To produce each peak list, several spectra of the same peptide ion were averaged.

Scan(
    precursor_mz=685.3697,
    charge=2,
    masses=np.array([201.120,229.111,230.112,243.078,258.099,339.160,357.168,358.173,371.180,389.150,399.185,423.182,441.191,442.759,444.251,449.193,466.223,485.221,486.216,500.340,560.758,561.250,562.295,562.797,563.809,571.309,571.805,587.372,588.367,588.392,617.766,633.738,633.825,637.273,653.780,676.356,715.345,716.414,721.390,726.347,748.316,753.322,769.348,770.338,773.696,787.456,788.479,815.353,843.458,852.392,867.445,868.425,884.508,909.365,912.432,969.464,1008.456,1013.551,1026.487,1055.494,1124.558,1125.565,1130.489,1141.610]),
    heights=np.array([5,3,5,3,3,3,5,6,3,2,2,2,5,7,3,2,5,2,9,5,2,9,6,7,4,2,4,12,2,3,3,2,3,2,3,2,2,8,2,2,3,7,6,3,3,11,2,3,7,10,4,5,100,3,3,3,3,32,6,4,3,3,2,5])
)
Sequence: DLQEPAESVLLR (99%)
Molecular formula: C59H100N16O21
Backbone bonds with an ion: 8 of 11
Stretches of unproven order: D1-L2, L10-R12
Peaks accounted for:
  201.120 a2
  229.111 b2
  339.160 b3-H2O
  357.168 b3
  442.759 y8(2+)
  486.216 b4
  500.340 y4
  562.295 y10-H2O(2+)
  562.797 y10-NH3(2+)
  571.309 y10(2+)
  587.372 y5
  588.367 y5 M+1
  637.273 b6-NH3
  676.356 parent-H2O(2+)
  716.414 y6
  787.456 y7
  852.392 b8-H2O
  884.508 y8
  969.464 b9
  1013.551 y9
  1124.558 y10-NH3
  1125.565 y10-NH3 M+1
  1141.610 y10

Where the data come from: Species of origin: Zea mays. For these spectra the fragmentation method was CID.